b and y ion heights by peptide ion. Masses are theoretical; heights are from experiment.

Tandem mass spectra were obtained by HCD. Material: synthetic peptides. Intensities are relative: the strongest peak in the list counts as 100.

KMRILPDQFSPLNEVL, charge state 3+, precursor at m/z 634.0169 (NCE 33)
> 132.102 55 (y1)
> 231.170 32 (y2)
> 321.710 3 (b5++)
> 370.236 1 (b6++)
> 416.244 4 (b3)
> 427.749 8 (b7++)
> 491.779 17 (b8++)
> 529.328 4 (b4)
> 565.313 26 (b9++)
> 608.829 100 (b10++)
> 642.412 41 (b5)
> 657.355 33 (b11++)
> 713.897 76 (b12++)
> 770.919 90 (b13++)
> 771.425 65 (y7)
> 835.440 99 (b14++)
> 854.492 16 (b7)
> 884.974 5 (b15++)
> 982.550 10 (b8)
> 1129.619 12 (b9)
> 1216.651 21 (b10)
> 1426.787 2 (b12)

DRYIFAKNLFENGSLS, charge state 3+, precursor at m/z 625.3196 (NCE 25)
> 106.050 55 (y1)
> 219.134 43 (y2)
> 272.135 4 (b2)
> 348.179 1 (b5++)
> 363.187 3 (y4)
> 435.199 4 (b3)
> 447.745 3 (b7++)
> 477.230 3 (y5)
> 504.767 1 (b8++)
> 548.283 28 (b4)
> 561.309 20 (b9++)
> 590.304 12 (y11++)
> 634.843 18 (b10++)
> 695.351 26 (b5)
> 699.364 30 (b11++)
> 753.341 4 (y7)
> 756.386 11 (b12++)
> 766.388 39 (b6)
> 784.896 22 (b13++)
> 828.412 100 (b14++)
> 884.954 28 (b15++)
> 894.483 3 (b7)
> 1108.563 3 (y10)

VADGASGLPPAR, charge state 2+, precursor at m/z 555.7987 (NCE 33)
> 171.113 18 (b2)
> 175.119 6 (y1)
> 246.156 1 (y2)
> 286.140 7 (b3)
> 343.161 7 (b4)
> 343.209 7 (y3)
> 414.198 3 (b5)
> 440.262 100 (y4)
> 501.230 3 (b6)
> 553.346 8 (y5)
> 558.252 2 (b7)
> 610.367 38 (y6)
> 671.336 2 (b8)
> 697.399 71 (y7)
> 768.436 13 (y8)
> 825.458 29 (y9)
> 940.485 47 (y10)
> 1011.522 13 (y11)

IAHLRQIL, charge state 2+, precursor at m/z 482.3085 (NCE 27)
> 132.102 3 (y1)
> 185.128 6 (b2)
> 245.186 2 (y2)
> 322.187 14 (b3)
> 360.219 24 (b6++)
> 390.248 100 (y6++)
> 416.761 32 (b7++)
> 425.767 38 (y7++)
> 435.271 3 (b4)
> 529.346 11 (y4)
> 591.373 2 (b5)
> 642.430 25 (y5)
> 719.431 9 (b6)
> 779.489 21 (y6)
> 832.515 3 (b7)
> 850.526 8 (y7)

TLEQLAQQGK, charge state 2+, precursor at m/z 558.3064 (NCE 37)
> 147.113 9 (y1)
> 204.134 29 (y2)
> 215.139 100 (b2)
> 322.690 2 (y6++)
> 332.193 51 (y3)
> 344.182 15 (b3)
> 460.251 29 (y4)
> 472.240 6 (b4)
> 531.289 84 (y5)
> 585.324 2 (b5)
> 644.373 49 (y6)
> 772.431 15 (y7)
> 901.474 33 (y8)

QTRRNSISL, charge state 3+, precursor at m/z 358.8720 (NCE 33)
> 132.102 50 (y1)
> 219.134 21 (y2)
> 271.662 7 (b4++)
> 328.683 14 (b5++)
> 372.199 100 (b6++)
> 386.215 2 (b3)
> 428.741 15 (b7++)
> 472.257 20 (b8++)
> 743.391 4 (b6)

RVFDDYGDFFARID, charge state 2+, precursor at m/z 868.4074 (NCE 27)
> 247.129 4 (y2)
> 256.177 2 (b2)
> 403.245 6 (b3)
> 474.267 3 (y4)
> 484.709 2 (b8++)
> 518.272 100 (b4)
> 558.243 3 (b9++)
> 621.336 2 (y5)
> 631.777 2 (b10++)
> 633.299 87 (b5)
> 667.296 2 (b11++)
> 745.347 71 (b12++)
> 768.404 83 (y6)
> 796.362 3 (b6)
> 801.889 69 (b13++)
> 853.384 4 (b7)
> 883.431 2 (y7)
> 940.452 4 (y8)
> 968.411 77 (b8)
> 1103.516 68 (y9)
> 1115.479 10 (b9)
> 1218.543 53 (y10)
> 1262.548 5 (b10)
> 1333.585 10 (b11)
> 1480.638 3 (y12)
> 1579.706 4 (y13)

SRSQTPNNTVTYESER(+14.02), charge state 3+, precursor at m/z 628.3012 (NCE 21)
> 318.177 2 (y2)
> 349.161 4 (y5++)
> 386.191 1 (b7++)
> 399.685 17 (y6++)
> 405.209 8 (y3)
> 443.212 8 (b8++)
> 449.219 8 (y7++)
> 459.231 2 (b4)
> 493.736 57 (b9++)
> 499.743 2 (y8++)
> 543.270 42 (b10++)
> 556.765 2 (y9++)
> 560.279 13 (b5)
> 593.794 18 (b11++)
> 662.312 13 (y11++)
> 675.326 4 (b12++)
> 697.315 26 (y5)
> 712.836 1 (y12++)
> 739.847 5 (b13++)
> 771.374 4 (b7)
> 798.363 100 (y6)
> 885.417 3 (b8)
> 897.431 27 (y7)
> 898.432 7 (y15++)
> 986.465 9 (b9)
> 998.479 4 (y8)
> 1085.533 8 (b10)
> 1112.522 1 (y9)
> 1186.581 2 (b11)

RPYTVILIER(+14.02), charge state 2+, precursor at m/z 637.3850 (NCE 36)
> 189.135 100 (y1)
> 318.177 3 (y2)
> 365.716 3 (b6++)
> 417.224 2 (b3)
> 422.258 3 (b7++)
> 431.261 3 (y3)
> 544.345 8 (y4)
> 559.334 7 (y9++)
> 617.341 17 (b5)
> 657.429 11 (y5)
> 730.425 25 (b6)
> 756.498 13 (y6)
> 843.509 31 (b7)
> 857.545 23 (y7)
> 956.593 19 (b8)
> 1020.609 19 (y8)
> 1085.635 36 (b9)
> 1117.662 70 (y9)

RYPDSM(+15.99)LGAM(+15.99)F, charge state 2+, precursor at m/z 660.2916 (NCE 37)
> 166.086 18 (y1)
> 313.122 55 (y2)
> 320.172 37 (b2)
> 383.663 22 (b6++)
> 384.159 9 (y3)
> 440.205 9 (b7++)
> 441.180 3 (y4)
> 468.716 24 (b8++)
> 504.234 5 (b9++)
> 532.251 73 (b4)
> 619.283 40 (b5)
> 766.319 100 (b6)
> 879.403 12 (b7)
> 936.424 57 (b8)
> 1007.461 54 (b9)
> 1154.497 3 (b10)

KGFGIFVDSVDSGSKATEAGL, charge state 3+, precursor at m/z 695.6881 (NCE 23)
> 132.102 56 (y1)
> 189.123 100 (y2)
> 260.160 29 (y3)
> 389.203 8 (y4)
> 390.214 2 (b4)
> 432.734 4 (b8++)
> 460.738 3 (y10++)
> 476.250 12 (b9++)
> 503.298 33 (b5)
> 518.251 9 (y11++)
> 525.785 5 (b10++)
> 561.288 3 (y6)
> 583.298 13 (b11++)
> 611.302 3 (y13++)
> 626.814 11 (b12++)
> 650.366 17 (b6)
> 655.325 3 (b13++)
> 689.383 11 (y7)
> 749.434 25 (b7)
> 762.888 3 (b15++)
> 798.407 12 (b16++)
> 833.436 32 (y9)
> 848.931 19 (b17++)
> 864.461 27 (b8)
> 913.452 86 (b18++)
> 920.468 29 (y10)
> 948.971 85 (b19++)
> 951.493 41 (b9)
> 977.481 88 (b20++)
> 1035.495 55 (y11)
> 1050.562 21 (b10)
> 1165.589 13 (b11)

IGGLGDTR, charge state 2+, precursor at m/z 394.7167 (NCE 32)
> 171.113 15 (b2)
> 175.119 14 (y1)
> 228.134 14 (b3)
> 276.167 37 (y2)
> 391.194 2 (y3)
> 448.215 25 (y4)
> 561.299 5 (y5)
> 618.321 26 (y6)
> 675.342 100 (y7)